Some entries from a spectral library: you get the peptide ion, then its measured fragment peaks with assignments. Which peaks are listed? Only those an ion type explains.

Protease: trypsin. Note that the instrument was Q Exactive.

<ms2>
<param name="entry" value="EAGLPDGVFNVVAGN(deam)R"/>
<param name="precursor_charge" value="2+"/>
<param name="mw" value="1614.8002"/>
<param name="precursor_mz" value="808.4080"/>
<moz>143.118 171.113 175.119 183.077 185.092 213.087 258.108 270.109 369.175 418.205 517.273 623.317 730.385 877.453 1033.542 1148.569 1245.623</moz>
<abundance>0.09 0.05 0.33 0.20 0.02 0.06 0.29 0.08 0.02 0.05 0.13 0.09 0.05 0.28 0.26 0.05 1.00</abundance>
<annotation>"internal GL-CO" "internal GL" "y1+" "b2-H2O+" "internal PD-CO" "internal PD" "b3+" "internal PDG" "internal PDGV" "y4+" "y5+" "y12++" "y7+" "y8+" "y10+" "y11+" "y12+"</annotation>
</ms2>
Confidence: firm